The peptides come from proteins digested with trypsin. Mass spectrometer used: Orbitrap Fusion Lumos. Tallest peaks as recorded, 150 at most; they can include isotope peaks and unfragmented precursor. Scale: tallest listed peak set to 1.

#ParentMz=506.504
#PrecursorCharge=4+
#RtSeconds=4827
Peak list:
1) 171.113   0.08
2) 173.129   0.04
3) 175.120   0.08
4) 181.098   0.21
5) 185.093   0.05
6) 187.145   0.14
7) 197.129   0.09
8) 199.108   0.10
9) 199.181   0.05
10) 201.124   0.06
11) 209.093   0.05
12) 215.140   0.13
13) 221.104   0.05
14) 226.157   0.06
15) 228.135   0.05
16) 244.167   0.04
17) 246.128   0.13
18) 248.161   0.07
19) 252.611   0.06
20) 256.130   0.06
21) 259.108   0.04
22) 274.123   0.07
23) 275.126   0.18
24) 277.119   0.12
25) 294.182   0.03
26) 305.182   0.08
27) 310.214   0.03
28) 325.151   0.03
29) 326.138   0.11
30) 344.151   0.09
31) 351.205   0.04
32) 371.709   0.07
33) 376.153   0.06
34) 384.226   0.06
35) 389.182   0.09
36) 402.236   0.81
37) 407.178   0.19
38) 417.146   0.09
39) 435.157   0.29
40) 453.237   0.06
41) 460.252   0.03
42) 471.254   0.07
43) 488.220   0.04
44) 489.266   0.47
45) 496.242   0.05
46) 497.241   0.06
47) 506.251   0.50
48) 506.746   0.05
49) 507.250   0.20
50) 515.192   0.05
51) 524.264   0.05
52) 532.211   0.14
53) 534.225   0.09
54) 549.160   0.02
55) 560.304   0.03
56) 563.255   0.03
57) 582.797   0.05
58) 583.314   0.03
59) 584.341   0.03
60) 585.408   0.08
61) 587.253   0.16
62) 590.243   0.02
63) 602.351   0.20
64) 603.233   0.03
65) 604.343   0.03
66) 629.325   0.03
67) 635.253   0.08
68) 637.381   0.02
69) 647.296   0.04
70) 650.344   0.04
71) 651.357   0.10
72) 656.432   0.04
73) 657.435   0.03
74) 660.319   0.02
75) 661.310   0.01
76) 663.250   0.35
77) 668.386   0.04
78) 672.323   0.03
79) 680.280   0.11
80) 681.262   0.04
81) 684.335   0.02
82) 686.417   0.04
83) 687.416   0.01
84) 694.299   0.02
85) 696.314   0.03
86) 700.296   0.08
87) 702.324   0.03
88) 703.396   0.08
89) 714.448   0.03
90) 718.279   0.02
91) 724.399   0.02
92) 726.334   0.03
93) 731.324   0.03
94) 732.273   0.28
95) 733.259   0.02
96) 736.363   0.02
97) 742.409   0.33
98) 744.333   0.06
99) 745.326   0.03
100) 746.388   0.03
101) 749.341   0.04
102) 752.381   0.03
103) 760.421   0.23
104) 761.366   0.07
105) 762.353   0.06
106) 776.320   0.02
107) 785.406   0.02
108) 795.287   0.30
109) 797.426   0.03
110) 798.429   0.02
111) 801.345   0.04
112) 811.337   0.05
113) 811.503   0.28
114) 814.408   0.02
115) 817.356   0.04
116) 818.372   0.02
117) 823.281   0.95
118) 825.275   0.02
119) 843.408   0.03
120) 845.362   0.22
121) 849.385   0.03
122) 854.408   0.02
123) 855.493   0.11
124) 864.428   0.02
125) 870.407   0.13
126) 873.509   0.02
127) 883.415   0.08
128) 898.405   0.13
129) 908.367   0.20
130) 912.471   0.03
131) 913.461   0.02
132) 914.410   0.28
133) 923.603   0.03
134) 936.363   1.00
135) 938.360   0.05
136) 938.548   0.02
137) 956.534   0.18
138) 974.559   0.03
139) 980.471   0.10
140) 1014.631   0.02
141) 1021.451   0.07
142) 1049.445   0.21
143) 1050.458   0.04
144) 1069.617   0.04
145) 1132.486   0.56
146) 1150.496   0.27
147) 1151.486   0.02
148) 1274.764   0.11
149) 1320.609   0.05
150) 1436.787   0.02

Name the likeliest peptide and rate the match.
HHC(cam)PMC(cam)LITLGTLSPGTK
Confidence in the match: 99%

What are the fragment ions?
ion	m/z
y(2)	248.161
y(3)	305.182
y(4)	402.236
y(5)	489.266
y(6)	602.351
y(7)	703.396
y(8)	760.421
y(9)	873.509
y(10)	974.559
b(2)	275.126
b(3)	435.157
b(4)	532.211
b(5)	663.250
b(6)	823.281
b(7)	936.363
b(8)	1049.445
b(9)	1150.496
b(11)	1320.609
y(4)-H2O	384.226
y(5)-H2O	471.254
y(6)-H2O	584.341
y(8)-H2O	742.409
y(8)-H2O 2+	371.709
y(9)-H2O	855.493
y(10)-H2O	956.534
y(11)-H2O	1069.617
b(3)-H2O	417.146
b(9)-H2O	1132.486
b(12)-H2O 2+	702.324
a(5)	635.253
a(6)	795.287
a(7)	908.367
a(8)	1021.451
int(LG)	171.113
int(LS-CO)	173.129
int(SP)	185.093
int(IT-CO)	187.145
int(IT-H2O)	197.129
int(LS)	201.124
int(IT)	215.140
int(C(cam)L-CO)	246.128
int(PGT)	256.130
int(C(cam)L)	274.123
int(C(cam)PMC(cam))	549.160

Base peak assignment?
That's b(7) at m/z 936.363, in other words the first 7 residues (HHCPMCL), charge 1+.

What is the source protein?
Cytosol aminopeptidase (g.17945, A0A1B6F8W9, Cuerna arida), residues 426 to 443; it is shared, with other genes numbering 1.

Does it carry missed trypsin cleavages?
None.